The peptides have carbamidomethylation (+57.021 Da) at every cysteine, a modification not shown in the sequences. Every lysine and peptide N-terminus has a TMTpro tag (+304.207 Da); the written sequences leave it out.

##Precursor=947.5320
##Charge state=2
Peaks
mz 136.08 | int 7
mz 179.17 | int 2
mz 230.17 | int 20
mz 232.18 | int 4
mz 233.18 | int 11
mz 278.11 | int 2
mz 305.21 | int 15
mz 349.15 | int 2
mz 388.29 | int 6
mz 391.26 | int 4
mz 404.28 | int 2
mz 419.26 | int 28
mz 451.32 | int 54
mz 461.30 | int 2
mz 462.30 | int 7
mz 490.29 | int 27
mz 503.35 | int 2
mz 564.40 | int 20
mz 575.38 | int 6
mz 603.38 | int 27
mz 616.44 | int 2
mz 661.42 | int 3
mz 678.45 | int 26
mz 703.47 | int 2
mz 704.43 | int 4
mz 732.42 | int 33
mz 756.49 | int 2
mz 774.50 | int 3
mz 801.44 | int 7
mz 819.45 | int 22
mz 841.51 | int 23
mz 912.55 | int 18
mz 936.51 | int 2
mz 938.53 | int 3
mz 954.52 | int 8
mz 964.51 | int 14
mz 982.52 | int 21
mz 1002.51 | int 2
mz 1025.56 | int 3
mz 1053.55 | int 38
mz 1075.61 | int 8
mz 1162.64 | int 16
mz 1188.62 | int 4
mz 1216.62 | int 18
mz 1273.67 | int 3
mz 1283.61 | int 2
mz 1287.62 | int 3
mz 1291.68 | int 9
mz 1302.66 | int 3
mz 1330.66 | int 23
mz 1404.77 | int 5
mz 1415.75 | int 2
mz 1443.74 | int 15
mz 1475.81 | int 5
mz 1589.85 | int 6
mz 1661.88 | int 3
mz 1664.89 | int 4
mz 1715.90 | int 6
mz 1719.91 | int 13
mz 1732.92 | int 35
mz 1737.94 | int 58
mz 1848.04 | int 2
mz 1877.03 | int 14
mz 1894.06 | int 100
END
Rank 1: NALESYAYNIK
ID confidence: 99%
Alternatives: none close
Backbone bonds with an ion: 10 of 10; From protein: Heat shock-related 70 kDa protein 2 (HSPA2, A0A9F2WGJ4); Position in protein: 543-553; Precursor neutral mass: 1893.049 Da; Order not shown by the fragments: none
Peaks accounted for:
imm. Y: 136.08
internal YN: 278.11
tag ion: 305.21
internal AYN: 349.15
a(1): 391.26
b(1): 419.26
y(1): 451.32
a(2): 462.30
b(2): 490.29
y(2): 564.40
a(3): 575.38
b(3): 603.38
y(3)-NH3: 661.42
y(3): 678.45
a(4): 704.43
b(4): 732.42
b(5)-H2O: 801.44
b(5): 819.45
y(4): 841.51
y(5): 912.55
p-H2O^2: 938.53
a(6): 954.52
b(6)-H2O: 964.51
b(6): 982.52
a(7): 1025.56
b(7): 1053.55
y(6): 1075.61
y(7): 1162.64
a(8): 1188.62
b(8): 1216.62
y(8)-H2O: 1273.67
y(8): 1291.68
a(9): 1302.66
b(9): 1330.66
y(9): 1404.77
a(10): 1415.75
b(10): 1443.74
y(10): 1475.81
p: 1894.06

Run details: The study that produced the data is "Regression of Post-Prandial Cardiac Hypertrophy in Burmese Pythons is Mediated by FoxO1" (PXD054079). Organism(s): Python bivittatus. Protease for the digest: trypsin. The measurements were made on Q Exactive HF-X. Charge deconvolution was applied to those fragments whose charge was readable.